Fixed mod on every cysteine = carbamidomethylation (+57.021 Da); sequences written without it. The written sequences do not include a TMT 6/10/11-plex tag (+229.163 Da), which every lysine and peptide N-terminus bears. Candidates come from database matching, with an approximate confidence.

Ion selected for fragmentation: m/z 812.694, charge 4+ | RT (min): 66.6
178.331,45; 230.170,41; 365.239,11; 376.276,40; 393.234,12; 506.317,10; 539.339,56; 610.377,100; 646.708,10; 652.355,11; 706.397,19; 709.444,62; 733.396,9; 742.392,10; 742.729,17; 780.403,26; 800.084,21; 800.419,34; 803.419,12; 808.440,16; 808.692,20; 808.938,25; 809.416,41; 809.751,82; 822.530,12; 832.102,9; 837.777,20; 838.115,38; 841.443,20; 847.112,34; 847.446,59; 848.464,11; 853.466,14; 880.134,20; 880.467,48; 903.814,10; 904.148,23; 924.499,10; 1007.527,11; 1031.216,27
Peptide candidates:
1) YLAEFATGNDRKEAAENSLVAYK, 0.99
Mods: only the fixed ones
Calculated mass: 3246.7493 Da
Explained intensity: 75%
Backbone bonds with an ion: 12 of 22
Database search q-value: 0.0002
Organism: Homo sapiens
Peak identities: whole tag = 230.170, a1 = 365.239, y1 = 376.276, b1 = 393.234, b2 = 506.317, y2 = 539.339, y3 = 610.377, b4 = 706.397, y4 = 709.444, b16^3 = 742.392, b16^3+i = 742.729, b17^3 = 780.403, precursor-NH3^4 = 808.440, precursor-NH3^4+i = 808.692, precursor-NH3^4+2i = 808.938, b18^3 = 809.416, b18^3+i = 809.751, y5 = 822.530, b19^3 = 847.112, b19^3+i = 847.446, b5 = 853.466, b20^3 = 880.134, b20^3+i = 880.467, b21^3 = 903.814, b21^3+i = 904.148, b6 = 924.499

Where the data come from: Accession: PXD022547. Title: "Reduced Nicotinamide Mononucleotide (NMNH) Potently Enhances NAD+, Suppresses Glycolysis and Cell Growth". The sample analysed here came from Homo sapiens. Experimental condition: material: cultured cells. Digestion protease: trypsin. MS2 spectra: HCD, acquired on Orbitrap Fusion Lumos.